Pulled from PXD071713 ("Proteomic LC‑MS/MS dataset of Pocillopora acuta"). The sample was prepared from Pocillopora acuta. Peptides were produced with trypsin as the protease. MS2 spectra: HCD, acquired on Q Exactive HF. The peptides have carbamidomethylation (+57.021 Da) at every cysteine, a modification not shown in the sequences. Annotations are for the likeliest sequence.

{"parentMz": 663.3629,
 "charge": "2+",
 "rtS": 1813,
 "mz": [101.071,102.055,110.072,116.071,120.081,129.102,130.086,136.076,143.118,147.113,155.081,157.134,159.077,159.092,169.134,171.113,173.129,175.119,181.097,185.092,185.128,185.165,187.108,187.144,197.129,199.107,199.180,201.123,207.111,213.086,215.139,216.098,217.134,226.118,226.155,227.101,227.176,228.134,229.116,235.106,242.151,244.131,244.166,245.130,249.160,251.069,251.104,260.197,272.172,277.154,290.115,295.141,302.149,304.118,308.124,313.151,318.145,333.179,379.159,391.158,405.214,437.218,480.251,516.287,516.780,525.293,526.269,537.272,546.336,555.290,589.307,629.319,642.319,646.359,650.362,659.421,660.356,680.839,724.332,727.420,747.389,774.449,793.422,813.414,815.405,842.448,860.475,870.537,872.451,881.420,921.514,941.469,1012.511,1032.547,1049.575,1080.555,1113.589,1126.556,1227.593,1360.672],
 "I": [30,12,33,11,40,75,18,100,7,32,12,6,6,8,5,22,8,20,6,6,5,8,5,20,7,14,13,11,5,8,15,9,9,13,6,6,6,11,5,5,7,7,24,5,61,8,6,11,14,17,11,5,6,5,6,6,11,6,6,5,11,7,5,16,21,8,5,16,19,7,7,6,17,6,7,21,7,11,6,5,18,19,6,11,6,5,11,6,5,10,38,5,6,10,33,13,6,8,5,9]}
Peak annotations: 147.113 is y1, 546.336 is y5, 659.421 is y6, 774.449 is y7, 921.514 is y8, 1049.575 is y9, 525.293 is y9++, 277.154 is b2, 405.214 is b3, 129.102 is y1-H2O, 130.086 is y1-NH3, 1032.547 is y9-NH3, 516.287 is y9-H2O++, 516.780 is y9-NH3++, 249.160 is a2, 226.118 is internal-GSV-H2O, 244.131 is internal-GSV, 101.071 is imm Q, 120.081 is imm F, 136.076 is imm Y
Assignment: YIQFDLGSVRK
Estimated confidence: confident
Calculated monoisotopic mass: 1324.7139 Da | Share of listed intensity explained: 45% | Bonds covered: 6 of 10 | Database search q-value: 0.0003 | Neutral mass: 1324.711 Da